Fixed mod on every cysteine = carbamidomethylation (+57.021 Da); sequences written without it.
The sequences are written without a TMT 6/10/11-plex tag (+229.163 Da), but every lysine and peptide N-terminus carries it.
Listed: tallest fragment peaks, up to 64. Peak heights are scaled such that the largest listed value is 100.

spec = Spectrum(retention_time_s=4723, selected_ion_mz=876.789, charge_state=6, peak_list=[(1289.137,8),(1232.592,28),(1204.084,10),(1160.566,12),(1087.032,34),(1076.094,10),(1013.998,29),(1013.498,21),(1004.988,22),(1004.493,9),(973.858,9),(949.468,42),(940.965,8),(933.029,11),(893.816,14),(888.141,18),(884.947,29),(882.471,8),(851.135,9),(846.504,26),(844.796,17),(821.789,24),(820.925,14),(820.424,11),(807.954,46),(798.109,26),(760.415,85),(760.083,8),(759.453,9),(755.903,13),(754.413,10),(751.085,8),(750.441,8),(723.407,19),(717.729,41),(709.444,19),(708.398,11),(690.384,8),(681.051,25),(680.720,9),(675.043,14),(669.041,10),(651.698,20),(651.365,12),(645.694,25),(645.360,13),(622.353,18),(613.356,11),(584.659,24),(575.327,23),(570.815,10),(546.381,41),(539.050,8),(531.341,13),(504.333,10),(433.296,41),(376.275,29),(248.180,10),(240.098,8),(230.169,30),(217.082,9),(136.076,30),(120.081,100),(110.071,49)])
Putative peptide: VVFEKPFGHDHLSAQQLASELGSFFQEEEMYRVDHYLGK, very high, 99%
Molecular formula: C232[13C]12H363N56[15N]3O68S
Intensity explained: 78%
Cleavages seen: 27 of 38
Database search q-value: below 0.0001
Protein: GDH/6PGL endoplasmic bifunctional protein (H6pd, Q8CFX1)
Protein positions: 167-205
Taxon: Mus musculus
Measured neutral mass: 5254.690 Da
Stretches of unproven order: V1-K5, P6-H9, S19-E20, Y31-D34
Ion assignments: 110.071 = immonium H, 120.081 = immonium F, 136.076 = immonium Y, 217.082 = SE internal, 230.169 = cleaved tag, 376.275 = y1, 433.296 = y2, 531.341 = b5++, 546.381 = y3, 584.659 = b11+++, 622.353 = b12+++, 651.365 = b13+++, 651.698 = b13+++ M+1, 675.043 = b14+++, 690.384 = y9++, 709.444 = y4, 717.729 = b15+++, 750.441 = b9++, 755.903 = y10++, 760.415 = b16+++, 798.109 = b17+++, 807.954 = b10++, 820.424 = y11++, 820.925 = y11++ M+1, 821.789 = b18+++, 846.504 = y5, 884.947 = y12++, 893.816 = b20+++, 933.029 = b12++, 949.468 = y13++, 1004.493 = y14-H2O++, 1004.988 = y14-NH3++, 1013.498 = y14++, 1013.998 = y14++ M+1, 1076.094 = b15++, 1087.032 = y15++, 1160.566 = y16++, 1204.084 = y17++, 1232.592 = y18++, 1289.137 = y19++

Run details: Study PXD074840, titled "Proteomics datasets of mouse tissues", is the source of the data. The sample analysed here came from Mus musculus. The sample: strain: C57BL/6N; sex: male and female mixed in TMT set. Proteins were proteolysed with trypsin. The mass spectrometer used was Orbitrap Exploris 240, with HCD as the fragmentation method.